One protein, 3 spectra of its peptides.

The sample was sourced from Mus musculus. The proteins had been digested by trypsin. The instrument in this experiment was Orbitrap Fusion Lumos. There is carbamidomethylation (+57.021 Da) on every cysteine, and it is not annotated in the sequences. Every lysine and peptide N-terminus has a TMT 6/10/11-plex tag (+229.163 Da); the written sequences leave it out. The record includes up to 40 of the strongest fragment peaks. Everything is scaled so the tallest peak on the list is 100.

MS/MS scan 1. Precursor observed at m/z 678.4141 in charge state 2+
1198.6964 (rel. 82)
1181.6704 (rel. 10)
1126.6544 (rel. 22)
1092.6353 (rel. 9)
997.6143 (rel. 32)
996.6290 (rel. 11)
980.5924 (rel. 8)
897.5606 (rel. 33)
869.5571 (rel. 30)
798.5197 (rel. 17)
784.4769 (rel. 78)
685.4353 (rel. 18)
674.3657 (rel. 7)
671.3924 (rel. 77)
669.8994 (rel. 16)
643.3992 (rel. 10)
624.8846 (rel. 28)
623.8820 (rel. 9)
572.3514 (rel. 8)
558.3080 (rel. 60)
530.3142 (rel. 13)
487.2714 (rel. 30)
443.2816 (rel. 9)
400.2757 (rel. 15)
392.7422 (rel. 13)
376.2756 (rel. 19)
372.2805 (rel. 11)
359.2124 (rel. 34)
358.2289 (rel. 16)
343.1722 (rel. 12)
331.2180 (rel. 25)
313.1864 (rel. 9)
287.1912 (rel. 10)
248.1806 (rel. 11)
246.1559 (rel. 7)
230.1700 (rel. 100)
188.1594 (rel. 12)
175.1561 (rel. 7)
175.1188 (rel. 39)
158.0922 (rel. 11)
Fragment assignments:
- 230.1700: intact tag
- 784.4769: b5
- 671.3924: b4
- 558.3080: b3
- 175.1188: y1
- 359.2124: b1
- 897.5606: b6
- 997.6143: y9
- 869.5571: y8
- 487.2714: b2
- 331.2180: a1
- 685.4353: y6
- 798.5197: y7
- 669.8994: p-NH3^2
- 530.3142: a3
- 343.1722: y3-NH3
- 158.0922: y1-NH3
- 996.6290: b7
- 643.3992: a4
- 313.1864: int(QAI)
- 572.3514: y5
- 980.5924: y9-NH3
- 246.1559: y2
Peptide: EQAIILVNAR
ID confidence: confident

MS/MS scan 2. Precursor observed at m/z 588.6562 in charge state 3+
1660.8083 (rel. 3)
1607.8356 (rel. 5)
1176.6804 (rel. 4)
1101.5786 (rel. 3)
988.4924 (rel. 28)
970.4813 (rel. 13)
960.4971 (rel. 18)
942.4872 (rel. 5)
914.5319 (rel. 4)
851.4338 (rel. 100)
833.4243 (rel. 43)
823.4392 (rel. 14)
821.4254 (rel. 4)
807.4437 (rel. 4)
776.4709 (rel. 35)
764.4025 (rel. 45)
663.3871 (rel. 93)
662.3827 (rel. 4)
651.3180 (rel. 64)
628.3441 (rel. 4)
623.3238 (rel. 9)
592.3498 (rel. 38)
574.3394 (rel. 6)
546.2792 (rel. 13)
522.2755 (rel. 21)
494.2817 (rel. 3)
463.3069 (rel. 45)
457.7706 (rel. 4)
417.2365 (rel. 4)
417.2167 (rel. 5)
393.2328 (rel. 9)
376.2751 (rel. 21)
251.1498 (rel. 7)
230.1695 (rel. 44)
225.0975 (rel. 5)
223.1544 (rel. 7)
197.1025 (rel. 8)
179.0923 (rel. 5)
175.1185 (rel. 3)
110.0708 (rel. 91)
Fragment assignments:
- 851.4338: b5
- 663.3871: y4
- 110.0708: H immonium
- 651.3180: b3
- 463.3069: y2
- 764.4025: b4
- 230.1695: intact tag
- 833.4243: b5-H2O
- 592.3498: y3
- 776.4709: y5
- 988.4924: b6
- 522.2755: b2
- 376.2751: y1
- 960.4971: a6
- 823.4392: a5
- 970.4813: b6-H2O
- 623.3238: a3
- 393.2328: b1
- 197.1025: int(SH-CO)
- 251.1498: int(HL)
- 223.1544: y2-H2O^2
- 574.3394: y3-H2O
- 225.0975: int(SH)
- 1101.5786: b7
- 494.2817: a2
Peptide: YEELSHLAESK
ID confidence: confident

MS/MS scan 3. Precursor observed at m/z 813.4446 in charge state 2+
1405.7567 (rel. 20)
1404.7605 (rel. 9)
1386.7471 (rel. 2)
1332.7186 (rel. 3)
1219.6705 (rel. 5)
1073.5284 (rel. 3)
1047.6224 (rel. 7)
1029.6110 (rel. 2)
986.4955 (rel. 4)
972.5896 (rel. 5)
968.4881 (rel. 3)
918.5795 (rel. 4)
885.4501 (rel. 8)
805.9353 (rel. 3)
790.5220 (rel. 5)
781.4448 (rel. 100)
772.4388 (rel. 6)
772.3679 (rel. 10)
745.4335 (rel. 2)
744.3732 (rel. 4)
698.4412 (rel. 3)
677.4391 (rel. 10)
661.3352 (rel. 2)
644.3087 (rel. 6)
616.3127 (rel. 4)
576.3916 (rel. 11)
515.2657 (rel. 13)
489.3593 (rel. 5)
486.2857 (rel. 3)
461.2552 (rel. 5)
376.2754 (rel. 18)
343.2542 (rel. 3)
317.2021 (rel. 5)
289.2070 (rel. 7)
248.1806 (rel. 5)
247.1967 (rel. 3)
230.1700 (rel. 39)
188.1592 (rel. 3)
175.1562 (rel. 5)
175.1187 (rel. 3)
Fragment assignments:
- 781.4448: p-CH4SO^2
- 230.1700: intact tag
- 376.2754: y1
- 515.2657: b3-CH4SO
- 576.3916: y3
- 677.4391: y4
- 772.3679: b5-CH4SO
- 885.4501: b6-CH4SO
- 1047.6224: y7
- 289.2070: a1
- 644.3087: b4-CH4SO
- 489.3593: y2
- 317.2021: b1
- 790.5220: y5
- 986.4955: b7-CH4SO
- 918.5795: y6
- 1073.5284: b8-CH4SO
- 1029.6110: y7-H2O
Peptide: SM[+15.9949]DEQLTSLK
ID confidence: confident

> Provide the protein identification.
Utrophin (Utrn, E9Q6R7).